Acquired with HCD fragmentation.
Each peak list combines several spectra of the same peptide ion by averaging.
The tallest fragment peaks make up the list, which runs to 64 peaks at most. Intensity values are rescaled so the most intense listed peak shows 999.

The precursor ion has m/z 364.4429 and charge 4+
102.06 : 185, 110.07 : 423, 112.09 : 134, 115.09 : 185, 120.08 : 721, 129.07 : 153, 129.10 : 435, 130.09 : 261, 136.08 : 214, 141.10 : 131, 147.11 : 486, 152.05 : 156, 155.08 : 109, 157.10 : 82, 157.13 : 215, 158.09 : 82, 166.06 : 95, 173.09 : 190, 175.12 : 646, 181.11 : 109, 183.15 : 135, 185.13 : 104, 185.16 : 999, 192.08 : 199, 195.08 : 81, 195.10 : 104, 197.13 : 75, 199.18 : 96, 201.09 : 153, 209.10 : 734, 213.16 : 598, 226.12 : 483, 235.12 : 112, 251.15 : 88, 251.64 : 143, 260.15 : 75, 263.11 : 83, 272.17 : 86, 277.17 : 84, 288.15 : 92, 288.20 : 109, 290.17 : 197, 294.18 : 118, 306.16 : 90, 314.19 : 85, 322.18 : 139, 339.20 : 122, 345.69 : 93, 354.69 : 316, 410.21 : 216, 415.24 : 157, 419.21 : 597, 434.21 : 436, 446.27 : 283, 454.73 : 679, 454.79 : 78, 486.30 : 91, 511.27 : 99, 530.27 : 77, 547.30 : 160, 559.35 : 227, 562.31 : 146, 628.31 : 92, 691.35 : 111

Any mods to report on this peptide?
No, there is none to report.

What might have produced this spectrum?
AHPQLAEEFTRR
Estimated confidence: 0.99

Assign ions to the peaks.
175.12 y1 | 290.17 y4++ | 354.69 y5++ | 419.21 y6++ | 454.73 y7++ | 511.27 y8++ | 209.10 b2 | 306.16 b3 | 434.21 b4 | 547.30 b5 | 158.09 y1-NH3 | 314.19 y2-NH3 | 415.24 y3-NH3 | 562.31 y4-NH3 | 691.35 y5-NH3 | 345.69 y5-H2O++ | 410.21 y6-H2O++ | 288.15 b3-H2O | 530.27 b5-NH3 | 181.11 a2 | 157.13 internal-LA-CO | 173.09 internal-AE-CO | 185.13 internal-LA | 201.09 internal-AE | 226.12 internal-PQ | 235.12 internal-HP | 339.20 internal-PQL | 102.06 immonium E | 110.07 immonium H | 112.09 immonium R-NH3 | 120.08 immonium F

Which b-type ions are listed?
b2, b3, b4 and b5.

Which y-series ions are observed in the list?
y1, y4, y5, y6, y7 and y8.

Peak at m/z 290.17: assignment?
The peak at m/z 290.17 is the ion y4++, which here means the last 4 residues (FTRR), charge 2+.